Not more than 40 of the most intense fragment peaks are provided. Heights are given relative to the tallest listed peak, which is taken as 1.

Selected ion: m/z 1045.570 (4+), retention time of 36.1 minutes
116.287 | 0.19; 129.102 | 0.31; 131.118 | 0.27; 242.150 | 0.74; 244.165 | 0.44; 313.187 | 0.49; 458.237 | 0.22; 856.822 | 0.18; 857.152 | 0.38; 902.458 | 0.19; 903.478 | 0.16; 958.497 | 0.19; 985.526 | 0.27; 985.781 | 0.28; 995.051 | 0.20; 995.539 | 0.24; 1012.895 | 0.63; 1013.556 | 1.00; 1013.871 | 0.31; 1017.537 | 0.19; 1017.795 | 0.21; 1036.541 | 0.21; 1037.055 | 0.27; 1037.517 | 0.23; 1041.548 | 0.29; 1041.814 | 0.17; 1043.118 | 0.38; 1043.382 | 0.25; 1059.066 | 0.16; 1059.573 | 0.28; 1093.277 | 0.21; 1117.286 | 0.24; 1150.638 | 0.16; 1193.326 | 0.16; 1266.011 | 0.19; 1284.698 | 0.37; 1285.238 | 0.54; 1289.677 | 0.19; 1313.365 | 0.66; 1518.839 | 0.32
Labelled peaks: 244.165 (y2 +PK), 995.051 (y18 2+), 856.822 (y23 3+), 1518.839 (y27 2+), 1012.895 (y27 3+), 1093.277 (y30 3+ +AGI), 1150.638 (y32 3+ +TA), 1193.326 (y33 3+ +Q), 1266.011 (y35 3+ +SM), 1289.677 (y36 3+ +A), 1313.365 (y37 3+ +A), 242.150 (b2 +IQ), 313.187 (b3 +A), 902.458 (b9), 129.102 (y1-H2O), 857.152 (y23 3+ isotope)
Top hit: IQAASMQTAAGIPKQDPQLIKGKLANGLTYFIRPNAEPK
Est. probability: 0.90
Mods: none | Calculated monoisotopic mass: 4178.2674 Da | Intensity explained: 44% | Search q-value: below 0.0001 | Source protein: Insulinase family protein (CXU09_05525, A0AAP8T9T0) | Residues: 64-102 | Organism: Akkermansia muciniphila | Order not shown by the fragments: I1-Q2, S5-M6, T8-A9, A10-I12, P13-D16, P17-K21, G22-E37, P38-K39

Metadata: The analysed material came from Akkermansia muciniphila ATCC BAA-835. Conditions of this sample: strain: MucT (ATCC BAA-835); material: cells; medium: basal medium; treatment: vehicle control; time: 21 h. Protease for the digest: trypsin. The instrument was Orbitrap Exploris 480, and the fragmentation method was HCD.